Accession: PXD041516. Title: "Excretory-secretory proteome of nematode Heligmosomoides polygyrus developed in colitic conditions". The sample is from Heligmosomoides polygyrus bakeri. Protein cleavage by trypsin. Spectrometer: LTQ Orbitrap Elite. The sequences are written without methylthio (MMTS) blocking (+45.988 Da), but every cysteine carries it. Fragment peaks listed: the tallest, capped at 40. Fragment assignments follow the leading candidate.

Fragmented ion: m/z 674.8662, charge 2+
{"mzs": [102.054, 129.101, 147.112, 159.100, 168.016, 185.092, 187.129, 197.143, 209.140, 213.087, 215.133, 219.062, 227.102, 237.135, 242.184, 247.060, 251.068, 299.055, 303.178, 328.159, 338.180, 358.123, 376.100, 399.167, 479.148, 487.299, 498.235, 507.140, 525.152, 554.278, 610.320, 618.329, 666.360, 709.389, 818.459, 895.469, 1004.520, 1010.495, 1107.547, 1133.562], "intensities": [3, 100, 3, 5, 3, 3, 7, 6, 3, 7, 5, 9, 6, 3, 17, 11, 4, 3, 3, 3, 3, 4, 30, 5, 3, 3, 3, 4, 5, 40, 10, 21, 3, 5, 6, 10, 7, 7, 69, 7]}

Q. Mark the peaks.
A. 147.11 y(1)+, 610.32 y(5)+, 709.39 y(6)+, 895.47 y(7)+, 1010.50 y(8)+, 1107.55 y(9)+, 554.28 y(9)++, 618.33 y(10)++, 242.18 b(2)+, 129.10 y(1)-H2O+, 666.36 p-NH3++, 185.09 PD-CO internal, 213.09 PD internal, 399.17 PDW internal, 498.24 PDWV internal

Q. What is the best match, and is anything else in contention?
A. IKPDWVSQFTK - 99%

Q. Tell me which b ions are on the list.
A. b2.

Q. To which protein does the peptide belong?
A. Zinc metalloproteinase (HPBE_LOCUS23140, A0A183GKC3), residues 246 to 256; it is shared, with other genes numbering 11.

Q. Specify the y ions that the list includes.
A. y1, y5, y6, y7, y8, y9 and y10.